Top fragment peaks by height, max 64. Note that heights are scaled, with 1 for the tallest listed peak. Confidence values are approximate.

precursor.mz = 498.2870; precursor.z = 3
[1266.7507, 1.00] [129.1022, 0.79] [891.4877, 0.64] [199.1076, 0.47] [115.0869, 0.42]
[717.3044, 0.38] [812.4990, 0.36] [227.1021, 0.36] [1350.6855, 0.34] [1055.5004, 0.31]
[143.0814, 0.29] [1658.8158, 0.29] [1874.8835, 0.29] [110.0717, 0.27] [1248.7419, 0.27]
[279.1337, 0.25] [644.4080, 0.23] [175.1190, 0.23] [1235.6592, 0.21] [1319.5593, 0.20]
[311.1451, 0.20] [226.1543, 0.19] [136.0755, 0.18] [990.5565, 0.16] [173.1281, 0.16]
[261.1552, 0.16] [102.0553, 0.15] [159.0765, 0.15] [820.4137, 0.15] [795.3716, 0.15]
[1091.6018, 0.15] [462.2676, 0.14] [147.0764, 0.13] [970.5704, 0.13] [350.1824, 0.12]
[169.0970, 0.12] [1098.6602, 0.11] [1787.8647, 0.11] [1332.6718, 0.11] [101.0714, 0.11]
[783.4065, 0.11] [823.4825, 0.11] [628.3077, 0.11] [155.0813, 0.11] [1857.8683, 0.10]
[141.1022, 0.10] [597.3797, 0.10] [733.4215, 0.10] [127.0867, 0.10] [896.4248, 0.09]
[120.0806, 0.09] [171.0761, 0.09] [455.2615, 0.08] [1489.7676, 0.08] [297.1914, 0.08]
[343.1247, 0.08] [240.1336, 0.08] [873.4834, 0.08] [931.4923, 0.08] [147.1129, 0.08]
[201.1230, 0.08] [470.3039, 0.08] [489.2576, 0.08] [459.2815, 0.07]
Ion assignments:
y1: 147.11
y6: 644.41
y8: 812.50
y10: 970.57
y11: 1098.66
y13: 1266.75
b2: 227.10
y1-H2O: 129.10
y13-H2O: 1248.74
a2: 199.11
int APA: 240.13
int PAK: 297.19
int PAKSA: 455.26
Imm-E: 102.06
Suggested sequence: PEPAKSAPAPKKGSK
Confidence: 90%
Modifications: none
Chemical formula: C66H113N19O20
Theoretical neutral mass: 1491.8409 Da
Error: -1.2 ppm
Matched intensity: 33%
Bond coverage: 6 of 14
Stretches of unproven order: P1-E2, P3-A4, S6-A7, P8-A9, P10-S14

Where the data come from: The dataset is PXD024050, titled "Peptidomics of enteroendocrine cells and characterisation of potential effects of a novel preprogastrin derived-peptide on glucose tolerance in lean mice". In terms of species, the sample is from Mus musculus. Digestion protocol: none (no protease). Source instrument: Q Exactive.